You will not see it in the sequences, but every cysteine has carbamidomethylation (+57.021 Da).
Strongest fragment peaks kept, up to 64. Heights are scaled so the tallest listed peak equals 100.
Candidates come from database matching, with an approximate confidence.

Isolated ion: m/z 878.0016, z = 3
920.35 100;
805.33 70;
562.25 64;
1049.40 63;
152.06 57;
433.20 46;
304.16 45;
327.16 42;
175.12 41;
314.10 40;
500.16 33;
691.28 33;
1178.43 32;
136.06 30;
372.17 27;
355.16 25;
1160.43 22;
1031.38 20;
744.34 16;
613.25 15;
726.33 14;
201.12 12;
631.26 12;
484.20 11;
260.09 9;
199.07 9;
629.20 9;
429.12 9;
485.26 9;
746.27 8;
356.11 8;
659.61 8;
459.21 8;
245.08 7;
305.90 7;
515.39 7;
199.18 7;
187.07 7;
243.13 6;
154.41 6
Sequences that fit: {"GDSIEEILADS(+79.97)EDEEDNEEEER": "secure, 99%"}
Explained intensity: 72% | Bonds covered: 12 of 21 | Species: Homo sapiens | Precursor neutral mass: 2630.983 Da | Order not shown by the fragments: G1-S3, I4-E6, L8-D13
Annotation: y7 (920.35), y6 (805.33), y4 (562.25), y8 (1049.40), y3 (433.20), y2 (304.16), y1 (175.12), y5 (691.28), y9 (1178.43), IEE internal (372.17), b4-H2O (355.16), y9-H2O (1160.43), y8-H2O (1031.38), b7 (744.34), b6-H2O (613.25), b7-H2O (726.33), SI internal (201.12), b6 (631.26), b5-H2O (484.20), b3 (260.09), IEEI internal (485.26), y12-H3PO4²⁺ (746.27), ED internal (245.08), AD internal (187.07), IE internal (243.13)

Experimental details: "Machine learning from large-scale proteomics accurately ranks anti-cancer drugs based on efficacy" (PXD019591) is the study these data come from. The analysed material came from Homo sapiens. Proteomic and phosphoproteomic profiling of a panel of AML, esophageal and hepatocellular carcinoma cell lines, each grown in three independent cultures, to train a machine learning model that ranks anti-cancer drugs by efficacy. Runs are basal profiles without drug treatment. Experimental condition: material: cancer cell line. Proteins were subjected to digestion with trypsin. Acquired on Q Exactive Plus.